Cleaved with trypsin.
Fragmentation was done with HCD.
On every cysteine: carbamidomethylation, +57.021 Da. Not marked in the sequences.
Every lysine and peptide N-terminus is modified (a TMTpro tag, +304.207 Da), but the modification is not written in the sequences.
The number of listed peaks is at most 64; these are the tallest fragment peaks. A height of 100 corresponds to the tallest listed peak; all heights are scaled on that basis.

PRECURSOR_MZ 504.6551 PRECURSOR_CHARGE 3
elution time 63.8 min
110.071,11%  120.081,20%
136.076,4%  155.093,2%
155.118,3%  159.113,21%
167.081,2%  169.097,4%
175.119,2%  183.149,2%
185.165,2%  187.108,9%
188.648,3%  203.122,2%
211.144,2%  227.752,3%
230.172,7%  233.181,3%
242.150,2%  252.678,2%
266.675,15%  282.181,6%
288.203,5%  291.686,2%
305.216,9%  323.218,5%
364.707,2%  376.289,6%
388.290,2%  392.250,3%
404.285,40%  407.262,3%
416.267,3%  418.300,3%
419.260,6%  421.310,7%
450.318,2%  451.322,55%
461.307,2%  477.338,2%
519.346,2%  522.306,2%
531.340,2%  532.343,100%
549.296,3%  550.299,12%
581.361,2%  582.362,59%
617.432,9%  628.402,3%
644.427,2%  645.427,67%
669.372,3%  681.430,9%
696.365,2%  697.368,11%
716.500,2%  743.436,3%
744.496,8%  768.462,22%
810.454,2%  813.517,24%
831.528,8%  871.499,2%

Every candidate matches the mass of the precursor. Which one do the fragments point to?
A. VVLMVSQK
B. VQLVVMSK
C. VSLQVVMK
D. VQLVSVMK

Choice D, VQLVSVMK.

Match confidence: 99%
Matched peaks: [(451.322, "y1"), (582.362, "y2"), (291.686, "y2++"), (681.430, "y3"), (768.462, "y4"), (404.285, "b1"), (532.343, "b2"), (645.427, "b3"), (744.496, "b4"), (831.528, "b5"), (628.402, "b3-NH3"), (813.517, "b5-H2O"), (376.289, "a1"), (617.432, "a3"), (716.500, "a4"), (159.113, "int(VS-CO)"), (169.097, "int(VS-H2O)"), (187.108, "int(VS)"), (242.150, "int(QL)"), (305.216, "tag ion")]